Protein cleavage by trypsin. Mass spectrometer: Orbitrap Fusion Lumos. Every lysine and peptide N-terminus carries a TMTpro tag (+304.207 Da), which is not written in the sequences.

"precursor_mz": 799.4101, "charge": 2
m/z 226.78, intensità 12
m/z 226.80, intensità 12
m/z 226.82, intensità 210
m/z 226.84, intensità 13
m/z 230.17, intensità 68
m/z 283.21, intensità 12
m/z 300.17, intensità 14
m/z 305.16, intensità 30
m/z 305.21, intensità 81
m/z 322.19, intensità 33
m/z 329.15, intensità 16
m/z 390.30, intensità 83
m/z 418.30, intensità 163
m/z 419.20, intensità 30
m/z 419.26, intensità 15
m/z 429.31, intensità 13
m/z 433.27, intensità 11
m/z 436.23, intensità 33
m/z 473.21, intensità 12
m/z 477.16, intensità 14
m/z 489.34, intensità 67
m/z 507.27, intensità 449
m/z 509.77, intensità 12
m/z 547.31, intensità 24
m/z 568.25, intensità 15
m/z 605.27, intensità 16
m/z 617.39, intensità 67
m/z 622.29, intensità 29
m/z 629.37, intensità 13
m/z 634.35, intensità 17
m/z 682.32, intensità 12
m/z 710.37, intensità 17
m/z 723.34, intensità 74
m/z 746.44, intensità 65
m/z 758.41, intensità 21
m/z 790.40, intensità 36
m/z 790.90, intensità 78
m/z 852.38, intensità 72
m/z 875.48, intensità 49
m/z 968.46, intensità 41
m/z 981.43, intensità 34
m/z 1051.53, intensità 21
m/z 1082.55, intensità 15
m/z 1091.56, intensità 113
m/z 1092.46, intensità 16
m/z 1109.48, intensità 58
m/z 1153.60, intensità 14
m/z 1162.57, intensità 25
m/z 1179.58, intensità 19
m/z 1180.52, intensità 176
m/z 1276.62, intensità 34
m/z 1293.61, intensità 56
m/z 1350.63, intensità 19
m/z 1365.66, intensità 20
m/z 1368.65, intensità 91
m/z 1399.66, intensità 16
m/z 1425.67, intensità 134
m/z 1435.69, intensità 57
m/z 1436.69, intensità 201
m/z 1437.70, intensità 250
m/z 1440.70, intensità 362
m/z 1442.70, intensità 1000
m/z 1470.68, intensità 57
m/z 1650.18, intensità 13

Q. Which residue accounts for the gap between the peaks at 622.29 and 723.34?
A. The two peaks differ by 101.05; this matches threonine (T), residue mass 101.05.

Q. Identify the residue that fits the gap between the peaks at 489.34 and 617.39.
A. For a gap of 128.05, the match is glutamine (Q), with residue mass 128.06.

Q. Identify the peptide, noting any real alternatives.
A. LAQEETDANFR
Match confidence: confident
Next best: none

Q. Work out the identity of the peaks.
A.
305.16  y2-NH3
305.21  tag ion
322.19  y2
329.15  internal AQE
390.30  a1
418.30  b1
419.20  y3-NH3
436.23  y3
489.34  b2
507.27  y4
605.27  y5-NH3
617.39  b3
622.29  y5
723.34  y6
746.44  b4
790.40  parent-H2O²⁺
790.90  parent-NH3²⁺
852.38  y7
875.48  b5
981.43  y8
1091.56  b7
1092.46  y9-NH3
1109.48  y9
1180.52  y10
1276.62  b9
Apparently also in the isolation window: NQYEEIAQAAR (2+, m/z 798.92): b2 547.31, y6 629.37, b3 710.37, y7 758.41, b5 968.46